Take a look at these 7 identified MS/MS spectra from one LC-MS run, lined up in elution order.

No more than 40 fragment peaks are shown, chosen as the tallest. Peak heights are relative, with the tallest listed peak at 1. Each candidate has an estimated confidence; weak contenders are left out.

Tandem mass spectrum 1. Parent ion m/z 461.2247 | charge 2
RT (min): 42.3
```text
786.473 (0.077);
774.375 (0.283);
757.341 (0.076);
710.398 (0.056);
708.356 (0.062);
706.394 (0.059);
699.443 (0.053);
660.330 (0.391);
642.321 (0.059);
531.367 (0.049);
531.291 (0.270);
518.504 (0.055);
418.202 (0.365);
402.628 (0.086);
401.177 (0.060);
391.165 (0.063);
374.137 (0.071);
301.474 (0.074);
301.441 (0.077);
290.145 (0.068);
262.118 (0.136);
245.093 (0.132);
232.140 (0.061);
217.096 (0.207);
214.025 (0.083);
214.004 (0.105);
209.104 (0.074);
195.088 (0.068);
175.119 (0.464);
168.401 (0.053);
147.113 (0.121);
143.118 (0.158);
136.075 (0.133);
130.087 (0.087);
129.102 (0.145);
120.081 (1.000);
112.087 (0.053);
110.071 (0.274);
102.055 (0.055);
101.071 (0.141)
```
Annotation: 120.081 [F immonium] | 175.119 [y1] | 660.330 [y5] | 418.202 [y3] | 774.375 [y6] | 531.291 [y4] | 101.071 [Q immonium] | 262.118 [b2] | 245.093 [b2-NH3] | 757.341 [y6-NH3] | 374.137 [b3-NH3] | 290.145 [y2] | 391.165 [b3] | 401.177 [y3-NH3] | 642.321 [y5-H2O] | 102.055 [E immonium] | 112.087 [R-NH3 immonium]
Sequence: FNEIQDR
Confidence in the match: 0.99
Other candidates: none

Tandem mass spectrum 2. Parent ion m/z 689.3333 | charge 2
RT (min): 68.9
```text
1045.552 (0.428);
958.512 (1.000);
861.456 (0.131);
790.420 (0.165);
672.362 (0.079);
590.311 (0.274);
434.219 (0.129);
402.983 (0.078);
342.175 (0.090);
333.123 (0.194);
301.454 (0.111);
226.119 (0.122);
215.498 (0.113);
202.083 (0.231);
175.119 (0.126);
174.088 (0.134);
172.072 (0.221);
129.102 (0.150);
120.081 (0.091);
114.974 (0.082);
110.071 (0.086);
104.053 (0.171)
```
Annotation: 958.512 [y9] | 1045.552 [y10] | 590.311 [y5] | 202.083 [b2] | 333.123 [b3] | 104.053 [M immonium] | 790.420 [y7] | 174.088 [a2] | 861.456 [y8] | 434.219 [y3] | 175.119 [y1] | 672.362 [y6-NH3]
Sequence: NSMSPATVGVVC[+57.0215]R
Confidence in the match: 0.99
Other candidates: none

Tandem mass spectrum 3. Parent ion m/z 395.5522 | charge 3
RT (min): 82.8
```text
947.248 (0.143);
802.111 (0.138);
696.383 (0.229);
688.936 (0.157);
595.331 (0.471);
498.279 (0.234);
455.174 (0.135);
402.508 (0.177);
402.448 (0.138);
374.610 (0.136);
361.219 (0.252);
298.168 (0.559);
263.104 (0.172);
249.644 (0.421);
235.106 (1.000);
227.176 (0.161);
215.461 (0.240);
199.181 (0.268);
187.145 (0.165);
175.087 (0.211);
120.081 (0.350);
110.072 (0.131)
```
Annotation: 235.106 [a2] | 298.168 [y5 2+] | 595.331 [y5] | 249.644 [y4 2+] | 120.081 [F immonium] | 199.181 [LI-CO internal] | 361.219 [y3] | 498.279 [y4] | 696.383 [y6] | 263.104 [b2] | 227.176 [LI internal] | 110.072 [H immonium]
Sequence: DFLITPHVSR
Confidence in the match: 0.99
Other candidates: none

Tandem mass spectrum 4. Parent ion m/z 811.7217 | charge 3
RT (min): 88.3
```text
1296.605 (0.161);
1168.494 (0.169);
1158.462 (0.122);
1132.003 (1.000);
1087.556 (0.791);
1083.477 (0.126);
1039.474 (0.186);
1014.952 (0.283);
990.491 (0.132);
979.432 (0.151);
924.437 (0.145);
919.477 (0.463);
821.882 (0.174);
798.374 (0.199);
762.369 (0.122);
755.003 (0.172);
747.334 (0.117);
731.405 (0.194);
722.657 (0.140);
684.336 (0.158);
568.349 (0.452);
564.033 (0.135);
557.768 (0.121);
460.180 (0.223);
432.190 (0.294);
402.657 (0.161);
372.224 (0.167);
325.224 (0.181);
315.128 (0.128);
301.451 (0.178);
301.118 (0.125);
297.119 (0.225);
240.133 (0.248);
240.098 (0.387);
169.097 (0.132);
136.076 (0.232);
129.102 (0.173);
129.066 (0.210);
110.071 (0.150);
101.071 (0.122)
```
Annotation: 1087.556 [y11] | 919.477 [y9] | 568.349 [y6] | 240.098 [b2-H2O] | 136.076 [Y immonium] | 297.119 [b3-H2O] | 460.180 [b4-H2O] | 731.405 [y7] | 129.102 [y1-H2O] | 372.224 [y4] | 990.491 [y10] | 315.128 [b3] | 101.071 [Q immonium]
Sequence: EQGYAPSGTVNQNPAGMYPVAGPK
Confidence in the match: 0.90
Other candidates: none

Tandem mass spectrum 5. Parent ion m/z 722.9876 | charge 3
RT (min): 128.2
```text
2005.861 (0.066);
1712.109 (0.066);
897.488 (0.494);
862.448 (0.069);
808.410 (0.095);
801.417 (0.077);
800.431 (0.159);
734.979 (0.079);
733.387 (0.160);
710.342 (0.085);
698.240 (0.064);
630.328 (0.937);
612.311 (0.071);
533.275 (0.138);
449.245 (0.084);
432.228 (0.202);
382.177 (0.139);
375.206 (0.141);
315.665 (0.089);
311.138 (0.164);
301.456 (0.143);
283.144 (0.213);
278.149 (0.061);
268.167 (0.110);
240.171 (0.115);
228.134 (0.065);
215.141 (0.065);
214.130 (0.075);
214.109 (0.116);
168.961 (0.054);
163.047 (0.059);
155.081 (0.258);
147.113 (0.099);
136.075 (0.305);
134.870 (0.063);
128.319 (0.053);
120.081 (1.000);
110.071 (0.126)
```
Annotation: 120.081 [F immonium] | 630.328 [y6] | 897.488 [y9] | 136.075 [Y immonium] | 155.081 [PG internal] | 283.144 [a2] | 432.228 [y4] | 311.138 [b2] | 800.431 [y8] | 375.206 [y3] | 382.177 [b3] | 533.275 [y5] | 268.167 [PGI internal] | 147.113 [y1] | 315.665 [y6 2+] | 449.245 [y9 2+] | 612.311 [y6-H2O] | 278.149 [y2]
Sequence: YFAYDC[+57.0215]ESSFPGIPTGPMK
Confidence in the match: 0.99
Other candidates: none

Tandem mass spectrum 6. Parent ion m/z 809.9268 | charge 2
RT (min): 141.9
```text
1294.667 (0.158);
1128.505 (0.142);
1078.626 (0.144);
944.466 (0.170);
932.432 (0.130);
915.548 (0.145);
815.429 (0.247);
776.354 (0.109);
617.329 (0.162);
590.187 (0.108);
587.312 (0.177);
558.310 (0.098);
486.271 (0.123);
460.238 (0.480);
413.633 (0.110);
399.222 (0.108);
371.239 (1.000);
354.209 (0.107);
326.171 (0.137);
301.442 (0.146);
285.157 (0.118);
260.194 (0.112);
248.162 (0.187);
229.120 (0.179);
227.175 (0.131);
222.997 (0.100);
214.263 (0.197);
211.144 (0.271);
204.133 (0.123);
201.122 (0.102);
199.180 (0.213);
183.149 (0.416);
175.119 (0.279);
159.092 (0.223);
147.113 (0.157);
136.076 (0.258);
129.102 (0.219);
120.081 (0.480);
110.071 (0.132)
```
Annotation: 460.238 [y4] | 120.081 [F immonium] | 129.102 [y1-H2O] | 199.180 [a2] | 248.162 [y2] | 147.113 [y1] | 227.175 [b2] | 776.354 [y7] | 399.222 [b4]
Sequence: ILDGLFAIC[+57.0215]GVPDTK
Confidence in the match: 0.90
Other candidates: none

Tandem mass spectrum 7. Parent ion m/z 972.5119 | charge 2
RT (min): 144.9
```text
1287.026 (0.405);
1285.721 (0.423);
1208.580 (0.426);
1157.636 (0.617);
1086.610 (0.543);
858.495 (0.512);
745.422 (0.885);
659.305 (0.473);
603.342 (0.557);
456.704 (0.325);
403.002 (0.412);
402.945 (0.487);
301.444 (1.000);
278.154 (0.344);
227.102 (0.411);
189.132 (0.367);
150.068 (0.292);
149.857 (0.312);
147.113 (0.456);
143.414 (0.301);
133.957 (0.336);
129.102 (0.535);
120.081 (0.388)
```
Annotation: 745.422 [y7] | 1157.636 [y11] | 603.342 [y5] | 1086.610 [y10] | 129.102 [y1-H2O] | 858.495 [y8] | 659.305 [b6] | 147.113 [y1] | 1285.721 [y12]
Sequence: DSSQQLQADILAATQNLK
Confidence in the match: 0.90
Other candidates: none

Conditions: Sample species: Sus scrofa domesticus. The peptides result from digestion with trypsin. MS/MS on Q Exactive HF, fragmentation by HCD.